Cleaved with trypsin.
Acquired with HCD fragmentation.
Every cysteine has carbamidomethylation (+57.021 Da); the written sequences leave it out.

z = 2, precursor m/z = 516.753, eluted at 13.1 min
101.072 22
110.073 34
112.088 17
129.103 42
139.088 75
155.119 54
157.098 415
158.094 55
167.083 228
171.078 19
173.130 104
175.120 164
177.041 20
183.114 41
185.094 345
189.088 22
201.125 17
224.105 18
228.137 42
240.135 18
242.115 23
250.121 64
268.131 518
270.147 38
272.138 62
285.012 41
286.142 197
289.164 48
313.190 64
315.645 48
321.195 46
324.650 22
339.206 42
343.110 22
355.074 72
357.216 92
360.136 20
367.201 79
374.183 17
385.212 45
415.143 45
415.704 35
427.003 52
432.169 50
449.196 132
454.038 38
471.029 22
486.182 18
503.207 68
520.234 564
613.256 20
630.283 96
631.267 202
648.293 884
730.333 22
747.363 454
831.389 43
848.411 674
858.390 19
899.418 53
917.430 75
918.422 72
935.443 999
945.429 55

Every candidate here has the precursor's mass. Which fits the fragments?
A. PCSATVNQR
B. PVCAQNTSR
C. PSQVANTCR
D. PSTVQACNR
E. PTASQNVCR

Choice D (PSTVQACNR).

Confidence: firm, 99%
Assignments: y8 = 935.44 | y5 = 648.29 | y7 = 848.41 | y4 = 520.23 | b3-H2O = 268.13 | y6 = 747.36 | a2 = 157.10 | b2 = 185.09 | b2-H2O = 167.08 | y5-NH3 = 631.27 | b3 = 286.14 | y1 = 175.12 | y3 = 449.20 | internal TV-CO = 173.13 | a4 = 357.22 | b4-H2O = 367.20 | y8-H2O = 917.43 | y8-NH3 = 918.42 | y4-NH3 = 503.21 | y2-NH3 = 272.14 | y1-NH3 = 158.09 | y3-NH3 = 432.17 | y2 = 289.16 | b4 = 385.21 | y7-NH3 = 831.39 | internal VQ = 228.14 | internal TV-H2O = 183.11 | y7-H2O++ = 415.70 | y5++ = 324.65 | internal ST = 189.09 | imm(Q) = 101.07 | y6-NH3 = 730.33 | internal QAC = 360.14 | b8 = 858.39 | internal ST-H2O = 171.08 | imm(R-NH3) = 112.09 | y6++ = 374.18 | internal TV = 201.13